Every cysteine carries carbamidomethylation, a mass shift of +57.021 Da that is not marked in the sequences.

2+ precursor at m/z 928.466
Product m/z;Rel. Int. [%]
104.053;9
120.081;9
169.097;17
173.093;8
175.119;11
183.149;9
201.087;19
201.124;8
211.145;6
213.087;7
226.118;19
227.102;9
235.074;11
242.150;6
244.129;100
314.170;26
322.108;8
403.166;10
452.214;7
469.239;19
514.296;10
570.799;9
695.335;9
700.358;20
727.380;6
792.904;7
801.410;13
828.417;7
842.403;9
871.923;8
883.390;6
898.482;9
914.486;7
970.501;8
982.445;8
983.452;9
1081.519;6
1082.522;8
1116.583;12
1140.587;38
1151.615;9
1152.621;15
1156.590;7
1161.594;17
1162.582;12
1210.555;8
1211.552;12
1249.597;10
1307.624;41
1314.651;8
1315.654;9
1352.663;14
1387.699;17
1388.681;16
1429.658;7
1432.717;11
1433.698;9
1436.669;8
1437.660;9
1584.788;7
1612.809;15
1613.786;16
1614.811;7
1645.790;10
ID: AEILDGTWKFPEPQPAG
Match probability: 99%
Not ruled out: none close
Modifications: none
Elemental formula: C86H126N20O26
Monoisotopic mass: 1854.9152 Da
Intensity explained: 41%
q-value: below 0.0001
Protein: Conserved hypothetical exported protein (pRL70182, Q1M9L4)
Protein positions: 324-340
Observed mass: 1854.917 Da
Residues the ladder does not order: A1-E2, G6-T7, P11-E12, P13-Q14, P15-G17
Assignments:
244.129 → y3 +PAG
469.239 → y5 +PQ
695.335 → y7 +PE
842.403 → y8 +F
970.501 → y9 +K
1156.590 → y10 +W
1314.651 → y12 +GT
1429.658 → y13 +D
828.417 → y15^2+ +IL
201.087 → b2 +AE
314.170 → b3 +I
700.358 → b7
1161.594 → b10 +WKF
1387.699 → b12 +PE
1612.809 → b14 +PQ
226.118 → y3-18
452.214 → y5-17
173.093 → a2
120.081 → Imm-F
1315.654 → y12 13C
Further peaks fit a co-eluting peptide: SMAERPIIFAMANPDPEITPEEVAR (3+), giving y1 175.119, y7 801.410, b8 898.482, b10 1116.583, y10 1140.587, y12 1352.663

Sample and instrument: The proteins had been digested by trypsin. MS2 spectra: HCD, acquired on Orbitrap Exploris 480.